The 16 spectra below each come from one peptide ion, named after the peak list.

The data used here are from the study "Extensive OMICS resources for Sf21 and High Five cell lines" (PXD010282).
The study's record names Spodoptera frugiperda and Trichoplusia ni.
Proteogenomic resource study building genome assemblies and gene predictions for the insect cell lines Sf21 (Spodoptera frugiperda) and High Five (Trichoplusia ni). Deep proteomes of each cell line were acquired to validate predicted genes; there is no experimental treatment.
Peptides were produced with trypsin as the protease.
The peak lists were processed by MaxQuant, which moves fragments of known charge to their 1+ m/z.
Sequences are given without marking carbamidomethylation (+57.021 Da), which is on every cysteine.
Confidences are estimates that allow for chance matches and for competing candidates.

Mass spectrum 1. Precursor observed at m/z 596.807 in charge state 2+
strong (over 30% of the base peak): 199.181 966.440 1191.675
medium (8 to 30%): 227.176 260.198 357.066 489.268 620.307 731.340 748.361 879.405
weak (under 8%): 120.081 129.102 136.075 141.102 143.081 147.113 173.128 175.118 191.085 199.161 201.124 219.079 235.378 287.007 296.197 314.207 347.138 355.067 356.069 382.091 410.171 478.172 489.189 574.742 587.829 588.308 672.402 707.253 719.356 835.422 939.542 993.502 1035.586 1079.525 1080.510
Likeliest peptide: LISMQMGGDLK
Estimated probability: 99%
Modified residues: none
Fragment matches: 966.440 y9+; 199.181 a2+; 620.307 y6+; 227.176 b2+; 489.268 y5+; 260.198 y2+; 879.405 y8+; 748.361 y7+; 731.340 y7-NH3+; 314.207 b3+; 347.138 internal SMQ; 147.113 y1+; 1079.525 y10+; 129.102 y1-H2O+; 191.085 internal SM-CO; 296.197 b3-H2O+; 173.128 internal IS-CO; 201.124 internal IS; 219.079 internal SM

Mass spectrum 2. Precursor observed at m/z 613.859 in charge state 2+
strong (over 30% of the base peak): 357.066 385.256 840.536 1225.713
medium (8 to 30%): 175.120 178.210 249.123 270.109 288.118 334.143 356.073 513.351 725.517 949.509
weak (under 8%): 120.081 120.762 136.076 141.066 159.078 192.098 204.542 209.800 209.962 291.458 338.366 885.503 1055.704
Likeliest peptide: ASEVDIVKPLR
Estimated probability: 99%
Modified residues: none; Species: Trichoplusia ni
Fragment matches: 840.536 y7+; 385.256 y3+; 513.351 y4+; 270.109 b3-H2O+; 288.118 b3+; 175.120 y1+; 725.517 y6+; 159.078 b2+; 141.066 b2-H2O+

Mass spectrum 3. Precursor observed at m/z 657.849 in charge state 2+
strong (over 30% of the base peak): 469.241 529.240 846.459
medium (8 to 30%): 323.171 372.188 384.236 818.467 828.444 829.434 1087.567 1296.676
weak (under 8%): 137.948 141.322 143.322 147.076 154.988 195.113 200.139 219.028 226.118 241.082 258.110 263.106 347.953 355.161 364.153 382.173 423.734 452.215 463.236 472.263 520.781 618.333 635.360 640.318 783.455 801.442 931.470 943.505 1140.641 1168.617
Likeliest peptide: QVRPPGPNPPQQ
Estimated probability: 99%
Modified residues: none; Species: Trichoplusia ni
Fragment matches: 846.459 b8+; 469.241 y4+; 818.467 a8+; 829.434 b8-NH3+; 1087.567 y10+; 828.444 b8-H2O+; 323.171 internal PPQ; 384.236 b3+; 372.188 y3+; 931.470 y9+; 635.360 b6+; 200.139 a2+; 147.076 y1+; 452.215 y4-NH3+; 226.118 internal PQ; 472.263 b9++; 1168.617 b11+; 618.333 b6-NH3+; 520.781 b10++; 258.110 y2-NH3+; 195.113 internal PP; 423.734 b8++; 943.505 b9+; 355.161 y3-NH3+

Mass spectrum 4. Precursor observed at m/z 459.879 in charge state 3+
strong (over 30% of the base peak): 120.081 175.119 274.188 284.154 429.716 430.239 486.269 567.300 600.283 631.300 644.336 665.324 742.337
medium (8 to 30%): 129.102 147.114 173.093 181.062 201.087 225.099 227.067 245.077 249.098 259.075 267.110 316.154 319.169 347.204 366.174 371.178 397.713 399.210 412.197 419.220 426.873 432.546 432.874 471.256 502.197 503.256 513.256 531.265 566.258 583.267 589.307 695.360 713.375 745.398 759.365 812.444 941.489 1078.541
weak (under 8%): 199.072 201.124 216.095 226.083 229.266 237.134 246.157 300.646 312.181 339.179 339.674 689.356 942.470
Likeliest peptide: QDEFVQHM[+15.9949]TAR
Estimated probability: 99%
Modified residues: oxidation on M8
Fragment matches: 742.337 y6-NH3+; 567.300 y5-CH4SO+; 120.081 imm(F); 631.300 y5+; 175.119 y1+; 284.154 y5-CH4SO++; 430.239 y4-CH4SO+; 429.716 y7++; 316.154 y5++; 371.178 y6-H2O++; 695.360 y6-CH4SO+; 227.067 b2-NH3+; 502.197 b4-H2O+; 471.256 y8-CH4SO++; 759.365 y6+; 503.256 y8++; 347.204 y3+; 246.157 y2+; 216.095 a2+; 226.083 b2-H2O+

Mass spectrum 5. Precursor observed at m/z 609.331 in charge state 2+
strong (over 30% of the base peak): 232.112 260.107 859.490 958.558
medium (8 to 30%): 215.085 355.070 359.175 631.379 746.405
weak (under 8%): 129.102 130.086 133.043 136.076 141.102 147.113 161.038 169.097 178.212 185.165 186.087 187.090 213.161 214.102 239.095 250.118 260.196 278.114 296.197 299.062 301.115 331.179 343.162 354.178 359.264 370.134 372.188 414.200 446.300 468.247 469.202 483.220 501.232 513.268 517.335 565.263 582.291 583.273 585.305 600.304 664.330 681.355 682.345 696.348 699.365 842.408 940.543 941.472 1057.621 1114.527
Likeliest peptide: CVVLDNASVLK
Estimated probability: 99%
Modified residues: only the fixed ones; Species: Trichoplusia ni
Fragment matches: 232.112 a2+; 958.558 y9+; 859.490 y8+; 260.107 b2+; 746.405 y7+; 359.175 b3+; 631.379 y6+; 133.043 a1+; 446.300 y4+; 260.196 y2+; 1057.621 y10+; 147.113 y1+; 359.264 y3+; 331.179 a3+; 517.335 y5+; 213.161 internal VL; 185.165 internal VL-CO; 301.115 internal DNA; 414.200 internal LDNA; 372.188 internal NASV; 940.543 y9-H2O+; 129.102 y1-H2O+; 186.087 internal NA; 130.086 y1-NH3+; 343.162 internal LDN

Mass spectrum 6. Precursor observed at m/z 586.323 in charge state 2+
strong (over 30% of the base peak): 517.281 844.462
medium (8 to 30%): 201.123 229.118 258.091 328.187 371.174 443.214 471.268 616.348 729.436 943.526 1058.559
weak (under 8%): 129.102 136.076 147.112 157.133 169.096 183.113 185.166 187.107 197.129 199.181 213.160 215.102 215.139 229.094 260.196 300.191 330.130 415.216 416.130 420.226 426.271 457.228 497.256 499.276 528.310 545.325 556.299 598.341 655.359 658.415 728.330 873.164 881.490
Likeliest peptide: LDVDLVPCLK
Estimated probability: 99%
Modified residues: only the fixed ones
Fragment matches: 517.281 y4+; 844.462 y7+; 229.118 b2+; 616.348 y5+; 943.526 y8+; 729.436 y6+; 1058.559 y9+; 443.214 b4+; 201.123 a2+; 258.091 internal PC; 328.187 b3+; 371.174 internal PCL; 330.130 internal DVD; 215.102 internal DV; 556.299 b5+; 420.226 y3+; 187.107 internal DV-CO; 129.102 y1-H2O+; 260.196 y2+; 147.112 y1+; 213.160 internal LV; 197.129 internal VP; 300.191 a3+; 415.216 a4+; 185.166 internal LV-CO; 655.359 b6+

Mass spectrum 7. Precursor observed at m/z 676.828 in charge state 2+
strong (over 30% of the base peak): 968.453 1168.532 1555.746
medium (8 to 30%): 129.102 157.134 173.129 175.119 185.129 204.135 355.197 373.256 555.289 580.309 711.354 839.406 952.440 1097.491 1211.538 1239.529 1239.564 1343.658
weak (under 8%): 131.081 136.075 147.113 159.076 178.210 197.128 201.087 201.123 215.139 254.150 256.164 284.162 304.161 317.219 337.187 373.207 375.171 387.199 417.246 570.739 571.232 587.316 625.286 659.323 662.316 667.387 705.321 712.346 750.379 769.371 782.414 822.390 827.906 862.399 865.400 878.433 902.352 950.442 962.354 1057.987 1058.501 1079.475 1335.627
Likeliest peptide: LAAEEQMYLER
Estimated probability: 99%
Modified residues: none
Fragment matches: 1168.532 y9+; 968.453 y7+; 1097.491 y8+; 839.406 y6+; 175.119 y1+; 185.129 b2+; 1239.564 y10+; 711.354 y5+; 580.309 y4+; 157.134 a2+; 417.246 y3+; 256.164 b3+; 201.087 internal AE; 304.161 y2+; 136.075 imm(Y); 950.442 y7-H2O+; 822.390 y6-NH3+; 1079.475 y8-H2O+; 625.286 b6-NH3+

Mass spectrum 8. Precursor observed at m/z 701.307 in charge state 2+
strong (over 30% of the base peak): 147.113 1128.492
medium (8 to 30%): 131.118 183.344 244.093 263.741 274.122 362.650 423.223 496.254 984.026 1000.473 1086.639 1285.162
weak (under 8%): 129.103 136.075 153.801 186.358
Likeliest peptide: LCGTCWQYWK
Estimated probability: 90%
Modified residues: only the fixed ones; Species: Trichoplusia ni
Fragment matches: 1128.492 y8+; 147.113 y1+; 496.254 y3+; 274.122 b2+; 129.103 y1-H2O+; 136.075 imm(Y)

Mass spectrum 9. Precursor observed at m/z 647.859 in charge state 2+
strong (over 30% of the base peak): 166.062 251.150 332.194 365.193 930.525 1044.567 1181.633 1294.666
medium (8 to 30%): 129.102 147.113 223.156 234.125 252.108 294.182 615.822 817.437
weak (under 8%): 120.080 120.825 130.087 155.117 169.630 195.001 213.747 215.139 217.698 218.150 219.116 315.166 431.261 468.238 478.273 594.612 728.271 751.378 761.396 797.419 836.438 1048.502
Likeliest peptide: IHNLSDALVNAK
Estimated probability: 90%
Close rivals: IHNISDALVNAK 5%
Modified residues: none
Fragment matches for the first candidate: 1044.567 y10+; 251.150 b2+; 1181.633 y11+; 332.194 y3+; 365.193 b3+; 930.525 y9+; 817.437 y8+; 147.113 y1+; 129.102 y1-H2O+; 223.156 a2+; 252.108 internal HN; 218.150 y2+; 315.166 y3-NH3+; 751.378 b7+; 431.261 y4+; 130.087 y1-NH3+; 478.273 b4+

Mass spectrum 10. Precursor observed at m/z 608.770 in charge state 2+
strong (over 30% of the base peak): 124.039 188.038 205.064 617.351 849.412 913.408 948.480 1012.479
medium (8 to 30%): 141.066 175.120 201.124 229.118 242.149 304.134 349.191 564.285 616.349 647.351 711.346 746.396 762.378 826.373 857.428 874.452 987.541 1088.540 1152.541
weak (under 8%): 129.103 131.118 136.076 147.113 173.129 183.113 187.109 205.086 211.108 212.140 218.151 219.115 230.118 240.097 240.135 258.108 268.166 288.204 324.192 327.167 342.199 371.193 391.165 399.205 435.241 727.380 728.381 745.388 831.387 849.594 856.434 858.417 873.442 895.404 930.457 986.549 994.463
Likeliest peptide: GM[+15.9949]VSDFEM[+15.9949]LR
Estimated probability: 99%
Modified residues: oxidation on M2 and oxidation on M8; Species: Trichoplusia ni
Fragment matches: 913.408 y7+; 205.064 b2+; 849.412 y7-CH4SO+; 1012.479 y8+; 948.480 y8-CH4SO+; 826.373 y6+; 711.346 y5+; 762.378 y6-CH4SO+; 647.351 y5-CH4SO+; 304.134 b3+; 141.066 b2-CH4SO+; 175.120 y1+; 564.285 y4+; 435.241 y3+; 895.404 y7-H2O+; 994.463 y8-H2O+; 327.167 b4-CH4SO+; 240.135 b3-CH4SO+; 391.165 b4+; 288.204 y2+

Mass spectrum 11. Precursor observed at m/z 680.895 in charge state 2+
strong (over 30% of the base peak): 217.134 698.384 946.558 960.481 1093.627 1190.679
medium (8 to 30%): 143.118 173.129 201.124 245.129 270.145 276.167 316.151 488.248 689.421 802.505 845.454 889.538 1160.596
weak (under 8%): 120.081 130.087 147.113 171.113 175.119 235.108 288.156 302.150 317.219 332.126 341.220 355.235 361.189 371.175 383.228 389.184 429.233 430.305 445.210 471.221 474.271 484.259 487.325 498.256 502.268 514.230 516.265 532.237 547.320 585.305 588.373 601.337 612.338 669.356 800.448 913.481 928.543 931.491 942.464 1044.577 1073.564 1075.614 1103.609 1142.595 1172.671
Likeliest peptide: AVPFGSITTGLGIK
Estimated probability: 99%
Modified residues: none; Species: Trichoplusia ni
Fragment matches: 1190.679 y12+; 946.558 y10+; 1093.627 y11+; 217.134 internal PF-CO; 689.421 y7+; 173.129 internal SI-CO; 245.129 internal PF; 889.538 y9+; 802.505 y8+; 201.124 internal SI; 143.118 a2+; 1172.671 y12-H2O+; 588.373 y6+; 302.150 internal PFG; 389.184 internal PFGS; 487.325 y5+; 317.219 y3+; 928.543 y10-H2O+; 1075.614 y11-H2O+; 171.113 b2+; 931.491 b10+; 147.113 y1+; 120.081 imm(F); 913.481 b10-H2O+; 502.268 internal PFGSI; 1044.577 b11+; 430.305 y4+; 130.087 y1-NH3+; 547.320 y11++; 341.220 internal GLGI

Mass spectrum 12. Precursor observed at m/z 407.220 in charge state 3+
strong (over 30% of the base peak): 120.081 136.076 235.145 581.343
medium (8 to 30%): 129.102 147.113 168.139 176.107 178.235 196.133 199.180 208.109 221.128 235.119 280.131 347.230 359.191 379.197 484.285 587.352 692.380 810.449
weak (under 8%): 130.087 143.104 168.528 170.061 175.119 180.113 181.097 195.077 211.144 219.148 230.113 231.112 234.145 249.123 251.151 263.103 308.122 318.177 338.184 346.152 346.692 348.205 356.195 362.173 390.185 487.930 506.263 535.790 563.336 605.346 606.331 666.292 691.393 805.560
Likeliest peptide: YVFTQPHLSK
Estimated probability: 99%
Modified residues: none; Species: Trichoplusia ni
Fragment matches: 136.076 imm(Y); 581.343 y5+; 120.081 imm(F); 235.145 a2+; 235.119 internal PH; 810.449 y7+; 692.380 y6-NH3+; 221.128 internal FT-CO; 129.102 y1-H2O+; 147.113 y1+; 484.285 y4+; 347.230 y3+; 231.112 internal FT-H2O; 130.087 y1-NH3+; 251.151 internal HL; 249.123 internal FT; 230.113 internal TQ; 234.145 y2+; 338.184 internal HLS; 346.692 y6-NH3++; 348.205 internal PHL; 691.393 y6-H2O+; 563.336 y5-H2O+

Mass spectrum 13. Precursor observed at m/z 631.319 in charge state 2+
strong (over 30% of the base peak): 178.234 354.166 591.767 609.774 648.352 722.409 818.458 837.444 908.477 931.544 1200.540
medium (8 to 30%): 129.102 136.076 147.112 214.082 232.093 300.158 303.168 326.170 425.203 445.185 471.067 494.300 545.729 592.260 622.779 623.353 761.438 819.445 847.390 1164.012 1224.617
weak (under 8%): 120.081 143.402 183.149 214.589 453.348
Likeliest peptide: [-17.0265]-QELADVETFVK
Estimated probability: 99%
Modified residues: cyclisation to pyroglutamate on the N-terminus
Fragment matches: 837.444 y7+; 354.166 b3+; 908.477 y8+; 722.409 y6+; 303.168 y5-H2O++; 147.112 y1+; 326.170 a3+; 494.300 y4+; 425.203 b4+; 300.158 internal LAD; 129.102 y1-H2O+; 120.081 imm(F)

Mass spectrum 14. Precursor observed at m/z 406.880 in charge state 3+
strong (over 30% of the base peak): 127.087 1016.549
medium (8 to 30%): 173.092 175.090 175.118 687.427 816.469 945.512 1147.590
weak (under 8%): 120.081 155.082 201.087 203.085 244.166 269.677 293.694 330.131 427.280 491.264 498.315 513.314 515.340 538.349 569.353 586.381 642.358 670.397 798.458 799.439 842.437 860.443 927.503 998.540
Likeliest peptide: AMAEETAALRR
Estimated probability: 99%
Modified residues: none
Fragment matches: 1016.549 y9+; 175.090 a2+; 945.512 y8+; 816.469 y7+; 1147.590 y10+; 687.427 y6+; 175.118 y1+; 173.092 internal TA; 201.087 internal AE; 203.085 b2+; 670.397 y6-NH3+; 799.439 y7-NH3+; 498.315 y4-NH3+; 927.503 y8-H2O+; 569.353 y5-NH3+; 998.540 y9-H2O+; 586.381 y5+; 155.082 internal TA-H2O; 427.280 y3-NH3+; 798.458 y7-H2O+; 330.131 internal AEE; 293.694 y5++; 515.340 y4+

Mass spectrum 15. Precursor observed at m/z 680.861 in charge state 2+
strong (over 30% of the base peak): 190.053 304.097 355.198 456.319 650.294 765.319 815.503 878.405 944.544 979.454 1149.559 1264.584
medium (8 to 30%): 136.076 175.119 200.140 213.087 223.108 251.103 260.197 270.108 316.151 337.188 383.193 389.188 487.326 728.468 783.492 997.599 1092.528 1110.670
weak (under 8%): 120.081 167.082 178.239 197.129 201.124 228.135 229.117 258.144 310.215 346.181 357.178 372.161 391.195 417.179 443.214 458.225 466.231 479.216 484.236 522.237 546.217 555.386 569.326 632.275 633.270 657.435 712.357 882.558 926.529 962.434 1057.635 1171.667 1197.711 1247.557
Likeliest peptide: [+42.0106]-M[+15.9949]NIESAAVNILK
Estimated probability: 99%
Modified residues: acetylation on the N-terminus and oxidation on M1
Fragment matches: 944.544 y9+; 190.053 b1+; 304.097 b2+; 815.503 y8+; 487.326 y4+; 260.197 y2+; 389.188 a3+; 728.468 y7+; 357.178 internal NIE; 417.179 b3+; 1171.667 y11+; 657.435 y6+; 926.529 y9-H2O+; 1057.635 y10+; 546.217 b4+

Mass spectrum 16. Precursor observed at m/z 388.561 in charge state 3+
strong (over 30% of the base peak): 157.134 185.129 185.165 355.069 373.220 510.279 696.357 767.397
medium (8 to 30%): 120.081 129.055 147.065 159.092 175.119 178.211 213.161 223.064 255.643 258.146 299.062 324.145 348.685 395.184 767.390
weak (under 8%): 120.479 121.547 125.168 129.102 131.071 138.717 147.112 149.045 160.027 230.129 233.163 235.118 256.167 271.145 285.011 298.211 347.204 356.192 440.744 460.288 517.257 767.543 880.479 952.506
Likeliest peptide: VLALAWHPTR
Estimated probability: 99%
Modified residues: none; Species: Trichoplusia ni
Fragment matches: 373.220 y3+; 767.397 y6+; 510.279 y4+; 185.165 a2+; 696.357 y5+; 157.134 internal LA-CO; 185.129 internal LA; 159.092 imm(W); 175.119 y1+; 255.643 y4++; 348.685 y5++; 213.161 b2+; 395.184 internal AWH; 324.145 internal WH; 440.744 y7++; 356.192 y3-NH3+; 880.479 y7+; 256.167 internal ALA; 298.211 internal LAL; 235.118 internal HP